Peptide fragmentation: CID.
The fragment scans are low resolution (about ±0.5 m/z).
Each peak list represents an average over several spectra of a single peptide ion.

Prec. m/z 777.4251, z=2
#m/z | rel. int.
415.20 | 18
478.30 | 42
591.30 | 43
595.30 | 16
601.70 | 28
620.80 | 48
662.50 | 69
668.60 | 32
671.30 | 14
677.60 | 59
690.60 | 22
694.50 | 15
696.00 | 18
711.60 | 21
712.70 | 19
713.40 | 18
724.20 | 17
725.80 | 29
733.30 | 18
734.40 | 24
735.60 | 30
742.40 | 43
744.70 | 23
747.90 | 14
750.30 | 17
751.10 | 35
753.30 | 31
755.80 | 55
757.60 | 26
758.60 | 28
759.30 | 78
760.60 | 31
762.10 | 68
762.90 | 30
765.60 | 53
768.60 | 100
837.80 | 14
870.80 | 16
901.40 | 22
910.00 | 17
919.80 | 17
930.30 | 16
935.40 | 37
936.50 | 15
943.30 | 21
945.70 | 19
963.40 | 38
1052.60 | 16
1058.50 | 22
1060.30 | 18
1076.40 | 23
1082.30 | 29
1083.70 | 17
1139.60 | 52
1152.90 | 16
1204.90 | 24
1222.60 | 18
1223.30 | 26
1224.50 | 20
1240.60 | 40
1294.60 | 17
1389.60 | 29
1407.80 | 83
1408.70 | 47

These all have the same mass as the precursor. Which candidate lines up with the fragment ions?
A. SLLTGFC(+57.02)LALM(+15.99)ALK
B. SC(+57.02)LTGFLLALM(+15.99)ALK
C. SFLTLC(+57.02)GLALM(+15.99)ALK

Candidate A, SLLTGFC(+57.02)LALM(+15.99)ALK. Matched b and y ions by option: 16 for A, 9 for B and 9 for C.

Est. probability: 0.99
Peak assignments: 415.20 [b4]; 478.30 [y4]; 591.30 [y5]; 620.80 [y11^2+]; 662.50 [y6]; 677.60 [y12^2+]; 768.60 [p-H2O^2+]; 935.40 [y8]; 936.50 [y8 isotope]; 963.40 [b9]; 1058.50 [b10-H2O]; 1076.40 [b10]; 1082.30 [y9]; 1139.60 [y10]; 1222.60 [y11-H2O]; 1240.60 [y11]; 1294.60 [b12]; 1389.60 [b13-H2O]; 1407.80 [b13]; 1408.70 [b13 isotope]